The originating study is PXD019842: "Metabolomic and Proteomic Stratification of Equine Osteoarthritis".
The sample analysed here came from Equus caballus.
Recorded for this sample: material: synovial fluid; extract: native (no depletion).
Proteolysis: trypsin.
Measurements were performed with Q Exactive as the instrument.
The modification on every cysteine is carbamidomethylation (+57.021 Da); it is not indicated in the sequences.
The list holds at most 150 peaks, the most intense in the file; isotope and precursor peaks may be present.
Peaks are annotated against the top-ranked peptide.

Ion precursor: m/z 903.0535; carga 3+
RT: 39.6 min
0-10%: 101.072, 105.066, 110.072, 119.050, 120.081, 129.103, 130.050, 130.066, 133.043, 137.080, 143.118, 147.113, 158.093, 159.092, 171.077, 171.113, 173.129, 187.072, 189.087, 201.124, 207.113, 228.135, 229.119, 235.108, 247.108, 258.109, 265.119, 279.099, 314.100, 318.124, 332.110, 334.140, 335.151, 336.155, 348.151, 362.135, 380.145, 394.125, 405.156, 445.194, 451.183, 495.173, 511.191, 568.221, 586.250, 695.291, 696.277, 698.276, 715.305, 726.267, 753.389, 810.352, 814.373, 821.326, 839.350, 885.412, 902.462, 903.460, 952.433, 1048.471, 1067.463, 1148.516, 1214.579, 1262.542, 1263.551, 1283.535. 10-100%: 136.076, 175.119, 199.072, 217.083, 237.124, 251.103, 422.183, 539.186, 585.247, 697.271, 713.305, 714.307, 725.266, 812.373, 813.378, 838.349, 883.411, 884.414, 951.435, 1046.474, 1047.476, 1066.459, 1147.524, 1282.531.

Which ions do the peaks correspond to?
m/z 175.119: y1 +R
m/z 335.151: y2 +C
m/z 422.183: y3 +S
m/z 585.247: y4 +Y
m/z 713.305: y5 +Q
m/z 812.373: y6 +V
m/z 883.411: y7 +A
m/z 1046.474: y8 +Y
m/z 1147.524: y9 +T
m/z 1262.542: y10 +D
m/z 539.186: b5
m/z 725.266: b6 +W
m/z 838.349: b7 +I
m/z 951.435: b8 +I
m/z 1066.459: b9 +D
m/z 1282.531: b11 +TD
m/z 158.093: y1-NH3
m/z 318.124: y2-NH3
m/z 405.156: y3-NH3
m/z 568.221: y4-NH3
m/z 695.291: y5-H2O
m/z 696.277: y5-NH3
m/z 348.151: y5-H2O++
m/z 821.326: b7-NH3
m/z 511.191: a5
m/z 697.271: a6
m/z 810.352: a7
m/z 143.118: internal AV-CO
m/z 171.113: internal AV
m/z 189.087: internal DT-CO
m/z 199.072: internal DT-H2O
m/z 201.124: internal ID-CO
m/z 207.113: internal YA-CO
m/z 217.083: internal DT
m/z 228.135: internal VQ
m/z 229.119: internal ID
m/z 235.108: internal YA
m/z 237.124: internal TY-CO
m/z 247.108: internal TY-H2O
m/z 251.103: internal YS
m/z 265.119: internal TY
m/z 279.099: internal DY
m/z 314.100: internal DTD-H2O
m/z 332.110: internal DTD
m/z 336.155: internal TYA
m/z 362.135: internal TDY-H2O
m/z 380.145: internal TDY
m/z 394.125: internal DYD
m/z 445.194: internal IDTD
m/z 451.183: internal DTYA
m/z 495.173: internal DTDY
m/z 101.072: imm(Q)
m/z 110.072: imm(H)
m/z 133.043: imm(C(cam))
m/z 136.076: imm(Y)
m/z 159.092: imm(W)
m/z 137.080: imm(Y) isotope
m/z 586.250: y4 isotope
m/z 698.276: a6 isotope
m/z 714.307: y5 isotope
m/z 715.305: y5 2nd isotope
m/z 726.267: b6 isotope
m/z 813.378: y6 isotope
m/z 839.350: b7 isotope
m/z 884.414: y7 isotope
m/z 885.412: y7 2nd isotope
m/z 952.433: b8 isotope
m/z 1047.476: y8 isotope
m/z 1048.471: y8 2nd isotope
m/z 1067.463: b9 isotope
m/z 1263.551: y10 isotope
m/z 1283.535: b11 isotope

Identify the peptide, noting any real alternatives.
GNDDHWIIDTDYDTYAVQYSCR, 99%